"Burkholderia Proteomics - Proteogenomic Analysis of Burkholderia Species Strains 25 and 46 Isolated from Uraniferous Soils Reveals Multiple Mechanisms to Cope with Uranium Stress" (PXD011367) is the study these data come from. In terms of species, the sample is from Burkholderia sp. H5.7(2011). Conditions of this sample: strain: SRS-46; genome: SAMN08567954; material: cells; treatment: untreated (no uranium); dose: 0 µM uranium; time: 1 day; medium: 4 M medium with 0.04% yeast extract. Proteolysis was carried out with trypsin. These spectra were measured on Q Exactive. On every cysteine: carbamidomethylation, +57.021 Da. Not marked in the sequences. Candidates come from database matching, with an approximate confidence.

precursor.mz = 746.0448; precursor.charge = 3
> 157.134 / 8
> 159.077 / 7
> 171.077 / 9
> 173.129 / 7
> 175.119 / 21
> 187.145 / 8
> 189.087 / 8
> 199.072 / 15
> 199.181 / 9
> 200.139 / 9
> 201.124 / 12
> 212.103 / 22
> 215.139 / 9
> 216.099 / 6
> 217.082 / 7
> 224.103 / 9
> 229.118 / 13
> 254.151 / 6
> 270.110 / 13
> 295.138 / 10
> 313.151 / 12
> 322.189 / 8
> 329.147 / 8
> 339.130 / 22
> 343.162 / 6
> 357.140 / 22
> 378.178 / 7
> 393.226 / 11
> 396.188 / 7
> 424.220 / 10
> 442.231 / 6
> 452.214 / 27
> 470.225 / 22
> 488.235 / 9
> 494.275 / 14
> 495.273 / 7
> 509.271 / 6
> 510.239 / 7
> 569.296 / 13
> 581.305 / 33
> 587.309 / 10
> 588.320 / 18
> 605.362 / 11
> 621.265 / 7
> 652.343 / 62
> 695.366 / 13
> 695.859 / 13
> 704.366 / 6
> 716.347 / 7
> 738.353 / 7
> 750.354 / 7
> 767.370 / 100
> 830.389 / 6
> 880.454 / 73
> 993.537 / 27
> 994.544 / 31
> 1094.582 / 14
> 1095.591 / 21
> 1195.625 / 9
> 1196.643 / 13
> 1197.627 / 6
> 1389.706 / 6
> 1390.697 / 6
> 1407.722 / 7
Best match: ESASLVENPNTTLIDASTAFR
Estimated probability: 99%
Modified residues: none
Chemical formula: C95H154N26O36
Monoisotopic mass: 2235.1019 Da
Bonds covered: 16 of 20
Source protein: N-acetyl-gamma-glutamyl-phosphate reductase (argC, A0A1B4PN71)
Position in protein: 65-85
Matched peaks:
y1: 175.12
y2: 322.19
y3: 393.23
y4: 494.28
y5: 581.31
y6: 652.34
y7: 767.37
y8: 880.45
y9: 993.54
y10: 1094.58
y11: 1195.63
b2: 217.08
b5: 488.24
b6: 587.31
b7: 716.35
b8: 830.39
y13-NH3: 1389.71
b2-H2O: 199.07
b3-H2O: 270.11
b4-H2O: 357.14
b5-H2O: 470.23
b6-H2O: 569.30
a2: 189.09
internal-SA: 159.08
internal-SL-CO: 173.13
internal-TL-CO: 187.15
internal-SL: 201.12
internal-NP: 212.10
internal-TL: 215.14
internal-NT: 216.10
internal-VE: 229.12
internal-PNT-H2O: 295.14
internal-PNT: 313.15
internal-VEN: 343.16
y9+i: 994.54